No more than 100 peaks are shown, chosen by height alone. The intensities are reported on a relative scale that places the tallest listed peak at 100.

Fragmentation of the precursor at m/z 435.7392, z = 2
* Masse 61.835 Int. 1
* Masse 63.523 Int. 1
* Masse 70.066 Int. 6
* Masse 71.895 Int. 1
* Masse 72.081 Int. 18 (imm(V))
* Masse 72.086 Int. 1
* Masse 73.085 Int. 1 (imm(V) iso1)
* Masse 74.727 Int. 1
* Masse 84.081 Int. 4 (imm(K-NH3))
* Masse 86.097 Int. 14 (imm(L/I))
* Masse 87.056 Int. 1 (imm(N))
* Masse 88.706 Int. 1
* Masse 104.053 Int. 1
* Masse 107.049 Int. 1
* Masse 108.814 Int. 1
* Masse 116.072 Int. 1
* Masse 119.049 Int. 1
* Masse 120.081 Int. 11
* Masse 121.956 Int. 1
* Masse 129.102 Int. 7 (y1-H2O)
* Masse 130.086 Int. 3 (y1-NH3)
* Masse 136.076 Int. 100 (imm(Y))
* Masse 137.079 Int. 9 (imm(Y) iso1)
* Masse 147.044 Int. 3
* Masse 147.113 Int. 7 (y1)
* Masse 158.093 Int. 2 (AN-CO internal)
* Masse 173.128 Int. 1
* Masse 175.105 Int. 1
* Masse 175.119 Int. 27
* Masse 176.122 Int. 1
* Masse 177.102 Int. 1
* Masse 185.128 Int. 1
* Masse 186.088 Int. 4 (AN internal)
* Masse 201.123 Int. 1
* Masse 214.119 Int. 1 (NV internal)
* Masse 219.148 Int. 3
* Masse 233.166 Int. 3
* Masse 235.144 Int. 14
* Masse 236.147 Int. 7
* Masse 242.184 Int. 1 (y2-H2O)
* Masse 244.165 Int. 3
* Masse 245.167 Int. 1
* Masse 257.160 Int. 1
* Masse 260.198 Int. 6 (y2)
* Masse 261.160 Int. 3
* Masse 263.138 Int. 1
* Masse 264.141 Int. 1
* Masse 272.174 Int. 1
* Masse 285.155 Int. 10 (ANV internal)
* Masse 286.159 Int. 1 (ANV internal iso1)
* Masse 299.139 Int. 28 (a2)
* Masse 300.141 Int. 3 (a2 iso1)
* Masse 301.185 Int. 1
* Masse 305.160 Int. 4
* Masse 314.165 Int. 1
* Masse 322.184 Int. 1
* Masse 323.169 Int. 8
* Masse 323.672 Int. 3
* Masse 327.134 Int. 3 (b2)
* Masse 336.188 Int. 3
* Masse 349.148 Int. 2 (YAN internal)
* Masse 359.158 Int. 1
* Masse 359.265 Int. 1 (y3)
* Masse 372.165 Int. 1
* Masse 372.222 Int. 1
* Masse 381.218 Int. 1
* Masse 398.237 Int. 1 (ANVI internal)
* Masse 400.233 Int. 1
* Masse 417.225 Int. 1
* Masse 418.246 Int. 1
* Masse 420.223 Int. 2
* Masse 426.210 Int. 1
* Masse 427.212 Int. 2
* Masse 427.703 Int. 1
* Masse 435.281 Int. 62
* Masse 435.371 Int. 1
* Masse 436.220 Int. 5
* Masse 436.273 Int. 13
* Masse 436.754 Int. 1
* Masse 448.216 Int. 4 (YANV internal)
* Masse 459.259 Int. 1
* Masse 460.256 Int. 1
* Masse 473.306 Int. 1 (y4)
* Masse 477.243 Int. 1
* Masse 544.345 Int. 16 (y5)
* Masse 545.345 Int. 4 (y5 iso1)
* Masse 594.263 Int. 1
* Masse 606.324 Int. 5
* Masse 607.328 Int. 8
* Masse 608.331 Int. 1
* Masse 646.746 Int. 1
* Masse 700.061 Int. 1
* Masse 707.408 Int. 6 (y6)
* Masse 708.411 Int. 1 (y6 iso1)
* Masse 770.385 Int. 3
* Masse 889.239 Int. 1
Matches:
1. YYANVIK | 99%
Mods: none | Chemical formula: C42H63N9O11 | Mass error: -1.0 ppm | Observed mass: 869.464 Da | Stretches of unproven order: none

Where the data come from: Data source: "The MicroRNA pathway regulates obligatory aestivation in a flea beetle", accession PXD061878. Sample from Psylliodes chrysocephalus. Recorded for this sample: material: whole body, adult females (pool of 4). Protease used: trypsin. The fragmentation method was HCD, and the measurements were made on Q Exactive.